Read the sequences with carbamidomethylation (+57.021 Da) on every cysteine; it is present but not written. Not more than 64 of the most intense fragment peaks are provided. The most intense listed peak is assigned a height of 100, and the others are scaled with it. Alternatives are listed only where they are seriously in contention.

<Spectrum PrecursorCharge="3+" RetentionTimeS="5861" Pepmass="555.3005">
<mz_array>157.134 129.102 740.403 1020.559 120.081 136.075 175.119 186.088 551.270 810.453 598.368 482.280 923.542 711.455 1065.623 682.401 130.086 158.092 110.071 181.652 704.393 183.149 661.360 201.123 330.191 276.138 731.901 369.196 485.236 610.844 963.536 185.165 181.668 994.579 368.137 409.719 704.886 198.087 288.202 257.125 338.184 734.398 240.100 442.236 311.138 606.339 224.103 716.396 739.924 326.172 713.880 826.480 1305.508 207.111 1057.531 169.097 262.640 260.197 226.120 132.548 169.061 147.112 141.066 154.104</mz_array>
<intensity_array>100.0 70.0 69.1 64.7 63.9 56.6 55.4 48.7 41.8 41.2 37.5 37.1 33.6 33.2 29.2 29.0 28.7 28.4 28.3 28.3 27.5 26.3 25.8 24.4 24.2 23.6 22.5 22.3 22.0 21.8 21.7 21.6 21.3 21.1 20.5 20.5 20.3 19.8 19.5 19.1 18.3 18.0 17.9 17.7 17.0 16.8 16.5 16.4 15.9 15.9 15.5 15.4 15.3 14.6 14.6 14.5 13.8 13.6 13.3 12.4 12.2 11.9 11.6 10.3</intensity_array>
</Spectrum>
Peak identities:
- 175.119: y1
- 369.196: y3
- 482.280: y4
- 682.401: y6
- 810.453: y7
- 923.542: y8
- 994.579: y9
- 1065.623: y10
- 704.393: y14++
- 186.088: b2
- 257.125: b3
- 169.061: b2-NH3
- 240.100: b3-NH3
- 158.092: a2
- 485.236: internal PSGTAA
- 110.071: imm H
Match: NAAPSGTAALQSLLHGR
P(correct): 0.99
Calculated monoisotopic mass: 1662.8802 Da
Matched intensity: 27%
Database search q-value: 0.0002
Measured neutral mass: 1662.880 Da
Order not fixed by the main ion series: N1-A2, P4-T7, S12-L13, H15-G16

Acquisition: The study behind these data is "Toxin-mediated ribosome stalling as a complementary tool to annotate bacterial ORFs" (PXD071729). The sample originates from Mycobacterium tuberculosis H37Rv. The protease used was trypsin. These spectra were measured on Orbitrap Eclipse.